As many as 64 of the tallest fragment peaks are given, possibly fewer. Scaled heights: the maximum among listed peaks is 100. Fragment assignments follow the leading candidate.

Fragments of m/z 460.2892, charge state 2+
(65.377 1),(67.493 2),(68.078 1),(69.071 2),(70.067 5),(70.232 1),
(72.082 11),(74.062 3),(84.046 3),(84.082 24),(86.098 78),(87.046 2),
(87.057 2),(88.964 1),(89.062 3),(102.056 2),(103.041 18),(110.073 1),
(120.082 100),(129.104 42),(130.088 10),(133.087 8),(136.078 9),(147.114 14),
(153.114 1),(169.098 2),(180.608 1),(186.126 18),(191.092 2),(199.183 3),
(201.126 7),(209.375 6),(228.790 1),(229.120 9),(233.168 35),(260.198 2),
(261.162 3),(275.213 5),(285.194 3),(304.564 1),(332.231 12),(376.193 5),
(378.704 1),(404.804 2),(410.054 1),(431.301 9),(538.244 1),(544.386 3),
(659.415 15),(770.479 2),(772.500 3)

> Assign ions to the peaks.
y1 +K (147.11); y2 +K (275.21); y4 +RI (544.39); y5 +N[Deamidated] (659.42); y6 +I (772.50); b2 +FI (261.16); b3 +N[Deamidated] (376.19); y1-H2O (129.10); y1-NH3 (130.09); a2 (233.17); int. IN[Deamidated]-CO (201.13); int. IN[Deamidated] (229.12); immonium K-NH3 (84.08); immonium L/I (86.10); immonium F (120.08)

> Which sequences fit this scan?
  FIN[Deamidated]RIKK (confidence 99%)

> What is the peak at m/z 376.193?
The peak at m/z 376.193 comes from b3, that is, the first 3 residues (FIN), charge 1+.